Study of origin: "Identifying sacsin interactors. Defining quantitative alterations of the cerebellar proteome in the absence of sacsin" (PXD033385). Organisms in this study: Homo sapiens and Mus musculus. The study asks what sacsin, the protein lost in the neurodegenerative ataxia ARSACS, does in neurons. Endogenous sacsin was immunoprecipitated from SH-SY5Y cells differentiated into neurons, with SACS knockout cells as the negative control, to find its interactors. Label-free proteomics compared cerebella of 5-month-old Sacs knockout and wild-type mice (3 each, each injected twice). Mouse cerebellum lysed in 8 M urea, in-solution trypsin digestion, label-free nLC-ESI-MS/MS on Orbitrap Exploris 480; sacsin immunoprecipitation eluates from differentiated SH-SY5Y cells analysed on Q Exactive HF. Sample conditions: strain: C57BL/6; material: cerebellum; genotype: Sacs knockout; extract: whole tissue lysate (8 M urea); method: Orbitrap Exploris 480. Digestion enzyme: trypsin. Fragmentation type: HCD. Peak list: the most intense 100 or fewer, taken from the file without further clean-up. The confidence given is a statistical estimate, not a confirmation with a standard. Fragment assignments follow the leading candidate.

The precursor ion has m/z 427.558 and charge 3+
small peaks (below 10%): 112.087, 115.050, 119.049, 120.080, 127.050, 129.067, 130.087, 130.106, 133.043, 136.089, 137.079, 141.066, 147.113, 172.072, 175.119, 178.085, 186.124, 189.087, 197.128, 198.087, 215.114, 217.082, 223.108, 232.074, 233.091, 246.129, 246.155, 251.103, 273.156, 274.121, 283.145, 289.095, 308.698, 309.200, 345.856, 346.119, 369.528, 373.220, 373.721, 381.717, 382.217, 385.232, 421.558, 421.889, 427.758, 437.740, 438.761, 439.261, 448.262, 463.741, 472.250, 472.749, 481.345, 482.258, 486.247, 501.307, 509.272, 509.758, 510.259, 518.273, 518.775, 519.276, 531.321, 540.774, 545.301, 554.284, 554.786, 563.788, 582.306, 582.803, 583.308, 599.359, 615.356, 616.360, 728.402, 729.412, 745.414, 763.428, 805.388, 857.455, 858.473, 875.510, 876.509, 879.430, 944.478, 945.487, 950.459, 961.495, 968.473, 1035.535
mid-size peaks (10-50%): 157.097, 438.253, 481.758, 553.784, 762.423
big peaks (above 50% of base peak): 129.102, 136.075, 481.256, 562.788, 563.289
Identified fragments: 112.087 R-NH3 immonium, 129.102 a2, 130.106 a2 M+1, 136.075 Y immonium, 137.079 Y immonium M+1, 157.097 b2, 175.119 y1, 189.087 internal-SE-CO, 217.082 internal-SE, 223.108 internal-YS-CO, 233.091 internal-YS-H2O, 246.155 y2, 251.103 internal-YS, 308.698 y5++, 309.200 y5++ M+1, 373.220 y6++, 373.721 y6++ M+1, 385.232 y3-NH3, 421.558 precursor-H2O+++, 421.889 precursor-H2O+++ M+1, 437.740 y7++, 472.250 y8-H2O++, 472.749 y8-H2O++ M+1, 481.256 y8++, 481.758 y8++ M+1, 482.258 y8++ M+2, 562.788 y9++, 563.289 y9++ M+1, 563.788 y9++ M+2, 599.359 y5-NH3, 728.402 y6-NH3, 729.412 y6-NH3 M+1, 857.455 y7-NH3, 944.478 y8-NH3, 945.487 y8-NH3 M+1, 961.495 y8
What it could be:
#1 GVYSEETLRAR (0.99)
Modified residues: none | Formula: C54H89N17O19 | Theoretical neutral mass: 1279.6521 Da | Intensity explained: 70% | Bond coverage: 7 of 10 | Neutral mass: 1279.652 Da